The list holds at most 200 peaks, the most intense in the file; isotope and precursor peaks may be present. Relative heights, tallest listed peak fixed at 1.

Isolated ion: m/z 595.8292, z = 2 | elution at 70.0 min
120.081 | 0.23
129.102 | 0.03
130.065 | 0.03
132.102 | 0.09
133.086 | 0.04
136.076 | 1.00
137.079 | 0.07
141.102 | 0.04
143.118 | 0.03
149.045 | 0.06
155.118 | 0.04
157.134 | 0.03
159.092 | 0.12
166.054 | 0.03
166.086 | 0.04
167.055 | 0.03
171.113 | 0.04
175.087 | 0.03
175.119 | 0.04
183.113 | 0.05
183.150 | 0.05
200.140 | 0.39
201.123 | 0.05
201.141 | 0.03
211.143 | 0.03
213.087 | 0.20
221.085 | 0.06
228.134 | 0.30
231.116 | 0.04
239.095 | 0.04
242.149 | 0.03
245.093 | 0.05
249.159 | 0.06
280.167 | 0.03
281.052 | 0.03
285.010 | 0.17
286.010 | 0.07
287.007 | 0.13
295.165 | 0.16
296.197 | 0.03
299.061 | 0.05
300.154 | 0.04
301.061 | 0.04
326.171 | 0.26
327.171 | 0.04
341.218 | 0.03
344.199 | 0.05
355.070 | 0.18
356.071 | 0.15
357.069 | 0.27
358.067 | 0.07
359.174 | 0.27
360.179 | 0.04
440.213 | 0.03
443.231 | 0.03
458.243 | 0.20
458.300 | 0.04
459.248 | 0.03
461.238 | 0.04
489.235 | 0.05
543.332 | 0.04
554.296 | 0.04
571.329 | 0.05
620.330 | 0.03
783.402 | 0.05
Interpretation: NIMVIPDLYL [0.99]
Elemental formula: C56H91N11O15S | Theoretical neutral mass: 1189.6417 Da | Precursor mass error: +1.8 ppm | Bonds covered: 7 of 9 | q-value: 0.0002 | Protein: Glutamate dehydrogenase 1, mitochondrial (Glud1, P26443) | Location: 421-430 | Precursor neutral mass: 1189.644 Da | Order not shown by the fragments: N1-I2, P6-D7
Ions assigned: 132.102 y1 | 136.076 imm. Y | 137.079 imm. Y 13C | 183.150 int IP-28 | 200.140 a2 | 201.141 a2 13C | 211.143 int IP | 213.087 int PD | 228.134 b2 | 231.116 int MV | 295.165 y2 | 326.171 int IPD | 327.171 int IPD 13C | 344.199 int IMV | 359.174 b3 | 360.179 b3 13C | 458.243 b4 | 459.248 b4 13C | 489.235 int PDLY | 543.332 a5 | 554.296 b5-17 | 571.329 b5 | 620.330 y5 | 783.402 b7

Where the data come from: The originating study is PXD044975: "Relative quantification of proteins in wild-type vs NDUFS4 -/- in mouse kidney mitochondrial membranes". The sample comes from Mus musculus. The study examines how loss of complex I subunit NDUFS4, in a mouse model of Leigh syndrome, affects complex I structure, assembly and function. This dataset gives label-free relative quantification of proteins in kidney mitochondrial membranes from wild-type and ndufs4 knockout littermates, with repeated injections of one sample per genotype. The sample: material: kidney mitochondrial membranes; genotype: wild type; health: healthy; time: age 4-5 weeks. The protease used was trypsin. Mass spectrometer: Q Exactive HF. Fragmentation method: HCD.